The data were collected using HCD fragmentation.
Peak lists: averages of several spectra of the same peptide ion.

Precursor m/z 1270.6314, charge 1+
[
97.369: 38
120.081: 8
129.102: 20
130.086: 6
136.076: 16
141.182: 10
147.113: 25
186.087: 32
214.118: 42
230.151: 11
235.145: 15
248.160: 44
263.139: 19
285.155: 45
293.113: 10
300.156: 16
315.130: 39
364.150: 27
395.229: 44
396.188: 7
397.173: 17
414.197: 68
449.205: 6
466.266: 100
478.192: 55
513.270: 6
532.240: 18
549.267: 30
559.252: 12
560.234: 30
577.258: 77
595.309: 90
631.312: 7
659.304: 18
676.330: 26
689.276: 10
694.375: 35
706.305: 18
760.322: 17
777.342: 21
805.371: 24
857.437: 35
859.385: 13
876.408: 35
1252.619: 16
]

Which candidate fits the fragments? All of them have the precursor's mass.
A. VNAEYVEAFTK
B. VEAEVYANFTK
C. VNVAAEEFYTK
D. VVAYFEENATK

Choice A, VNAEYVEAFTK.

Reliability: 0.95
Fragment ions:
147.113 → y1+
248.160 → y2+
395.229 → y3+
466.266 → y4+
595.309 → y5+
694.375 → y6+
857.437 → y7+
214.118 → b2+
285.155 → b3+
414.197 → b4+
577.258 → b5+
676.330 → b6+
805.371 → b7+
876.408 → b8+
129.102 → y1-H2O+
230.151 → y2-H2O+
559.252 → b5-H2O+
560.234 → b5-NH3+
659.304 → b6-NH3+
859.385 → b8-NH3+
549.267 → a5+
1252.619 → precursor-H2O+
186.087 → int NA
235.145 → int YV-CO
263.139 → int YV
293.113 → int EY
300.156 → int VEA
315.130 → int NAE
364.150 → int AEY
449.205 → int EAFT
478.192 → int NAEY
120.081 → F immonium
136.076 → Y immonium